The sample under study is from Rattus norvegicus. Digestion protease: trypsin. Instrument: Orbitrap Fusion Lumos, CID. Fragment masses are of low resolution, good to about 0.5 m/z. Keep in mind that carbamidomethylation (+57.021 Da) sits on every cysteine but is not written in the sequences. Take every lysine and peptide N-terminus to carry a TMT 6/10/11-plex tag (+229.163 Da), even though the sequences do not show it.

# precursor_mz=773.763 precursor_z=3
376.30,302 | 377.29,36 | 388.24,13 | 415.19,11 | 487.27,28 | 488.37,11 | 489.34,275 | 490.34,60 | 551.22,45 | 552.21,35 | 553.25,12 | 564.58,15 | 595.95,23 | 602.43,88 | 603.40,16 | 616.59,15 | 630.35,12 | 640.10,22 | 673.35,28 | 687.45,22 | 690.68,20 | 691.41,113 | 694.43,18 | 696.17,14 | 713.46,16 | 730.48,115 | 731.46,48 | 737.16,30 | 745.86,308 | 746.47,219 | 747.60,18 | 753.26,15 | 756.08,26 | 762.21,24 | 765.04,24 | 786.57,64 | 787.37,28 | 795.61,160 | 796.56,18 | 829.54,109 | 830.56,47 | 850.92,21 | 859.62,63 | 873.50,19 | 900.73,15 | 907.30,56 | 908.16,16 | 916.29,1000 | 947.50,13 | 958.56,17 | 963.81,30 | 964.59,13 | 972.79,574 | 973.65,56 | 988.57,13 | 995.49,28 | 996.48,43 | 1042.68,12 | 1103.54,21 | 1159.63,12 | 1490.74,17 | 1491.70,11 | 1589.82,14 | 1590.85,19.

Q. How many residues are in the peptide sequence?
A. 18 residues.

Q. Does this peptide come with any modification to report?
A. None.

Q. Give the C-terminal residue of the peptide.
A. Lysine [K].

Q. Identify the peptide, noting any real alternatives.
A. SAVGELSDDSSNVVQLIK [confident, 99%]

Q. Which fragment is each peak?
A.
- b16^2+, 916.29
- b17^2+, 972.79
- b13^2+, 745.86
- y1, 376.30
- y2, 489.34
- b14^2+, 795.61
- y4, 730.48
- y5, 829.54
- y3, 602.43
- b15^2+, 859.62
- y2 isotope, 490.34
- y4 isotope, 731.46
- y5 isotope, 830.56
- y1 isotope, 377.29
- b5, 673.35
- b3, 487.27
- b10^2+, 595.95
- b12-H2O^2+, 687.45
- b9, 1103.54
- b7, 873.50
- b13, 1490.74
- y3 isotope, 603.40
- b2, 388.24
- b13 isotope, 1491.70
- b3 isotope, 488.37

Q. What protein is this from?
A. Integrin beta (Itgb2, A0A9K3Y824), residues 340 to 357.

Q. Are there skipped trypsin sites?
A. Missed cleavages: none.

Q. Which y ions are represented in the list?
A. y1, y2, y3, y4 and y5.

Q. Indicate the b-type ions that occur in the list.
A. b2, b3, b5, b7, b9, b10, b13, b14, b15, b16 and b17.